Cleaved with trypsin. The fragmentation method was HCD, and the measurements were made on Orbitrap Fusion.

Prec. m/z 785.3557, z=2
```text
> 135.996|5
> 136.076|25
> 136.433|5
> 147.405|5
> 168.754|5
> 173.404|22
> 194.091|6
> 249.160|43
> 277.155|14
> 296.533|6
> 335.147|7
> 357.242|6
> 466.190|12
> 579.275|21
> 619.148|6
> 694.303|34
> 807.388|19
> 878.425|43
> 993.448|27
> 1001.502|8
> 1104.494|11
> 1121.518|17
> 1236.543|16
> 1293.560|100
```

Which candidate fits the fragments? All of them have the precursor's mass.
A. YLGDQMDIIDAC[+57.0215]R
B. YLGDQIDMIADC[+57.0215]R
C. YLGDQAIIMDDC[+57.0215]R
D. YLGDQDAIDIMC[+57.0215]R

D: YLGDQDAIDIMC[+57.0215]R. For the b and y ions, the match counts are 6 for A, 6 for B, 6 for C and 11 for D.

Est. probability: 99%
Ions assigned: 335.147 = y2, 466.190 = y3, 579.275 = y4, 694.303 = y5, 807.388 = y6, 878.425 = y7, 993.448 = y8, 1121.518 = y9, 1236.543 = y10, 1293.560 = y11, 277.155 = b2, 1104.494 = y9-NH3, 249.160 = a2, 136.076 = Imm-Y